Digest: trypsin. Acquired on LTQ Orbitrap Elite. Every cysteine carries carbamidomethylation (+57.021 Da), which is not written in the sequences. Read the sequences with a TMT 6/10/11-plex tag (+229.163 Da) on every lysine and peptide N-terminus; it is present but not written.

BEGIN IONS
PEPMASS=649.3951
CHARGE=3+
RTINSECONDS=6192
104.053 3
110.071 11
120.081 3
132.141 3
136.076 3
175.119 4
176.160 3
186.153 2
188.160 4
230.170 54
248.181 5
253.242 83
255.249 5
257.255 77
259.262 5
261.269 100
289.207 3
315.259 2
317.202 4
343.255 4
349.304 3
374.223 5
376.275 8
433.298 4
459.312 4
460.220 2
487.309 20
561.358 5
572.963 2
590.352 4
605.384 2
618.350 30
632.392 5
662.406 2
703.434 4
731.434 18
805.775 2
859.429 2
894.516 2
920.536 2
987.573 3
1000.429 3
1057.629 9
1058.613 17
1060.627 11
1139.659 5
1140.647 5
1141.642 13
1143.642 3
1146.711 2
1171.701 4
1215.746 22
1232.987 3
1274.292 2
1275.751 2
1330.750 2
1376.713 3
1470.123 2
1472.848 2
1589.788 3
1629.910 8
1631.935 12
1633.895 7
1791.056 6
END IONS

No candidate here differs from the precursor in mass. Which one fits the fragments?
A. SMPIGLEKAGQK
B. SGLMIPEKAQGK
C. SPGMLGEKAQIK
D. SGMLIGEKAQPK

SGLMIPEKAQGK, listed as B. Count the b and y ions that match: 4 for A, 10 for B, 2 for C and 6 for D.

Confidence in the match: 0.99
Matched peaks:
- immonium M, 104.053
- whole tag, 230.170
- a1, 289.207
- b1, 317.202
- b2, 374.223
- y1, 376.275
- y2, 433.298
- a3, 459.312
- b3, 487.309
- y3, 561.358
- a4, 590.352
- b4, 618.350
- y4, 632.392
- a5, 703.434
- b5, 731.434
- y7, 1215.746